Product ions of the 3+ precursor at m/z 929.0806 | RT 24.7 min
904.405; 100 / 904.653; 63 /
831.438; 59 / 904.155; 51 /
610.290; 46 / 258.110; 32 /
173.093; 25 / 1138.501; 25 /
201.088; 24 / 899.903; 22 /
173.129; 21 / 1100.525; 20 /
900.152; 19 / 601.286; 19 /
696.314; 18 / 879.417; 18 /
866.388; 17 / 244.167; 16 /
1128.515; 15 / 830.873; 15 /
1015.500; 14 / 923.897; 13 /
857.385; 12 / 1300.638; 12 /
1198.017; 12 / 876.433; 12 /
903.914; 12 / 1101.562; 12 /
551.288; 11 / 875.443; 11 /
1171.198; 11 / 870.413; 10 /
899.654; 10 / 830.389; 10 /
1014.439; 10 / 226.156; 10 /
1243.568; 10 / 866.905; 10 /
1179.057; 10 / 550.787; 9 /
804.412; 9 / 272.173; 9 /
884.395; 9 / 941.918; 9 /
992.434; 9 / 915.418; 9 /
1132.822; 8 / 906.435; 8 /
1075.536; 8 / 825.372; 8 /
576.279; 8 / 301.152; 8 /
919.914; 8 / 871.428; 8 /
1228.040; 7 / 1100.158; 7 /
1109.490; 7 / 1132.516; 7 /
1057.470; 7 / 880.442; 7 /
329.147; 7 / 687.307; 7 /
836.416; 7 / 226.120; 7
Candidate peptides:
1. SLDGVSENHDAGPDGDKREDDAESGGR [strong, 90%]
Mods: none
Molecular formula: C108H169N37O50
Backbone bonds with an ion: 7 of 26
Organism: Mus musculus
Neutral mass: 2784.220 Da
Residues the ladder does not order: S1-N8, G12-D14, G15-D16, K17-D21, A22-R27
Fragment annotation:
y11++: 610.290
a2: 173.129
y11-H2O++: 601.286
y13++: 696.314
y17++: 866.388
y16++: 830.873
y18++: 923.897
y17-H2O++: 857.385
y23-H2O++: 1198.017
y19++: 992.434
y6: 576.279
y13-H2O++: 687.307

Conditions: The sample comes from Mus musculus. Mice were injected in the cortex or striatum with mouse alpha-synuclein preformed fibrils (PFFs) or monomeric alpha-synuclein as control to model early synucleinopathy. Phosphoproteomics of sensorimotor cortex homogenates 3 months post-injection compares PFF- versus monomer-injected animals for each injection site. Sample details: strain: C57; material: sensorimotor cortex homogenate; treatment: alpha-synuclein preformed fibrils; time: 3 months post-injection; extract: phosphopeptide enrichment (PolyMAC). The proteins underwent trypsin digestion. Data were collected with HCD fragmentation on Orbitrap Fusion Lumos.